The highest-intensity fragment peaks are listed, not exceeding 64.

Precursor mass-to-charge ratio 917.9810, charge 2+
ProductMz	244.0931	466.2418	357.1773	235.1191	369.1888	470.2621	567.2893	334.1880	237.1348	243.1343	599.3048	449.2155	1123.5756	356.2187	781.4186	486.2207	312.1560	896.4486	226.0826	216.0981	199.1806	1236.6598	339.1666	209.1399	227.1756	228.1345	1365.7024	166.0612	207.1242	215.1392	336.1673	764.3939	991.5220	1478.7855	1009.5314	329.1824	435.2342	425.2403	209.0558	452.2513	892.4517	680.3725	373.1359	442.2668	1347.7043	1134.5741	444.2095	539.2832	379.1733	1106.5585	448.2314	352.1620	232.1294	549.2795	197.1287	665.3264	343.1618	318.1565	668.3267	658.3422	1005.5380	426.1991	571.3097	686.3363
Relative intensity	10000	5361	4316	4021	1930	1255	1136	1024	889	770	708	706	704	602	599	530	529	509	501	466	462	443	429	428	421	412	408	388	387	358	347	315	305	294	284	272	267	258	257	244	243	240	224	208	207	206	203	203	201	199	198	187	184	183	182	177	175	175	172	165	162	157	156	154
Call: DQIIEINLDTLTPHVN 99%
Protein: Probable aconitate hydratase, mitochondrial (aco-2, P34455)
Taxon: Caenorhabditis elegans
Neutral mass: 1833.947 Da
Cleavage: one end was not made by the enzyme
Order not fixed by the main ion series: D1-Q2, V15-N16
Peak identities: 232.13 is y2+, 369.19 is y3+, 466.24 is y4+, 567.29 is y5+, 680.37 is y6+, 781.42 is y7+, 896.45 is y8+, 1009.53 is y9+, 1123.58 is y10+, 1236.66 is y11+, 1365.70 is y12+, 1478.79 is y13+, 244.09 is b2+, 357.18 is b3+, 470.26 is b4+, 599.30 is b5+, 352.16 is y3-NH3+, 448.23 is y4-H2O+, 449.22 is y4-NH3+, 549.28 is y5-H2O+, 764.39 is y7-NH3+, 991.52 is y9-H2O+, 1106.56 is y10-NH3+, 226.08 is b2-H2O+, 339.17 is b3-H2O+, 452.25 is b4-H2O+, 216.10 is a2+, 329.18 is a3+, 442.27 is a4+, 571.31 is a5+, 197.13 is internal TL-H2O, 199.18 is internal II-CO, 207.12 is internal PH-CO, 209.14 is internal HV-CO, 215.14 is internal TL, 227.18 is internal II, 228.13 is internal IN, 235.12 is internal PH, 237.13 is internal HV, 243.13 is internal IE, 318.16 is internal TPH-H2O, 334.19 is internal PHV, 336.17 is internal TPH, 343.16 is internal NLD, 356.22 is internal IIE, 435.23 is internal TPHV, 444.21 is internal NLDT

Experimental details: The sample analysed here came from Caenorhabditis elegans. Recorded for this sample: strain: syp-4::ha(ie29); gfp::cosa-1(meIs8); genotype: HA-tagged SYP-4, GFP-tagged COSA-1; material: meiotic nuclei from germline; time: young adult (48 hours after L1); medium: peptone-enriched nematode growth medium with E. coli OP50; treatment: bait: anti-HA antibody (SYP-4::HA); extract: anti-HA immunoprecipitation, in-gel digestion. Digestion protease: chymotrypsin.